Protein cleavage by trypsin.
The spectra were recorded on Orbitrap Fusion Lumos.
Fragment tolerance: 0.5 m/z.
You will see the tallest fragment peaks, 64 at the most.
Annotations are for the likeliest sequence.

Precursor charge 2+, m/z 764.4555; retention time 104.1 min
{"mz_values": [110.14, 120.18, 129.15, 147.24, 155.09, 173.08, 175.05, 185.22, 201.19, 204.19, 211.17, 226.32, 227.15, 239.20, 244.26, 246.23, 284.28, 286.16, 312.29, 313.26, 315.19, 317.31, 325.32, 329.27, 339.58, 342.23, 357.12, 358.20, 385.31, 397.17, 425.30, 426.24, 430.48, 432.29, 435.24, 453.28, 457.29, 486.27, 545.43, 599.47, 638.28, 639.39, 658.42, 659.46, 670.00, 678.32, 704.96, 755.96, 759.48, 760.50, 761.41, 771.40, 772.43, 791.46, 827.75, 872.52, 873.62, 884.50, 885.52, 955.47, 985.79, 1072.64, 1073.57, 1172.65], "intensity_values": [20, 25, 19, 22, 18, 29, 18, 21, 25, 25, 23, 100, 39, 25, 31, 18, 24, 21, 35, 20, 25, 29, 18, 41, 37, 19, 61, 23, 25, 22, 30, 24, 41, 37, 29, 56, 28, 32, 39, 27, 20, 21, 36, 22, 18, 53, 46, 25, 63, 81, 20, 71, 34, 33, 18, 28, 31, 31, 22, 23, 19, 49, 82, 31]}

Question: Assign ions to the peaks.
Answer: 129.15 -> y1-18 | 147.24 -> y1 | 155.09 -> b2-18 | 173.08 -> b2 | 244.26 -> b3 | 246.23 -> y2 | 357.12 -> b4 | 638.28 -> b7-18 | 678.32 -> y13(2+) | 759.48 -> y7 | 872.52 -> y8 | 985.79 -> y9 | 1072.64 -> y10

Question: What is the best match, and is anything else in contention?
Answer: ATALVSLLGLEDVVK
Confidence: confident

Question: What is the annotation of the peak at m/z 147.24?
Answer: m/z 147.24 is labelled y1, which refers to the last residue (K), charge 1+.

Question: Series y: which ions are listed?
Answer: y1, y2, y7, y8, y9, y10 and y13.

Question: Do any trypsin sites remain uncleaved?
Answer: Zero missed sites.